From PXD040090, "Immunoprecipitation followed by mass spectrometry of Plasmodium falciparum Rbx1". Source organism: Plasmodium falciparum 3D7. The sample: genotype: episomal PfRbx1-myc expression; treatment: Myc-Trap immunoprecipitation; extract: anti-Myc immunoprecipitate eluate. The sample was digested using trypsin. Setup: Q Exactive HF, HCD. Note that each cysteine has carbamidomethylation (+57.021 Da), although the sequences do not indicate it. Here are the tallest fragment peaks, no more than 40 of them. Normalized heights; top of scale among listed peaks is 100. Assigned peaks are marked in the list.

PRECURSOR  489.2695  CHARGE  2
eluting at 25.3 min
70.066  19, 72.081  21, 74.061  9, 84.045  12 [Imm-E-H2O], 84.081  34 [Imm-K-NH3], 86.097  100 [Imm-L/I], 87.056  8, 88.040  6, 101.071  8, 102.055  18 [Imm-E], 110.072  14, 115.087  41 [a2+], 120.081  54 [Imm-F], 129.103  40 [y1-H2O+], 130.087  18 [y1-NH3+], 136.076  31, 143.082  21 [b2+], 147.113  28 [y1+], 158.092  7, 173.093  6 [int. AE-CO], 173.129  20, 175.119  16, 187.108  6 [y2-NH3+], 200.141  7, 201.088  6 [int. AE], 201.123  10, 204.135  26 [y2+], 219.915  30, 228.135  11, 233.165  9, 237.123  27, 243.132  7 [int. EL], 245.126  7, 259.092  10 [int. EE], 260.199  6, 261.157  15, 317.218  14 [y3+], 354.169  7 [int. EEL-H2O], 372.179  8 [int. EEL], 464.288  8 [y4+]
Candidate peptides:
  AAEELFIGK	99%
Modifications: none; Theoretical neutral mass: 976.5229 Da; Precursor mass error: +1.5 ppm; Matched intensity: 62%; Backbone bonds with an ion: 5 of 8; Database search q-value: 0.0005; Species: Plasmodium falciparum; Order not shown by the fragments: E3-L5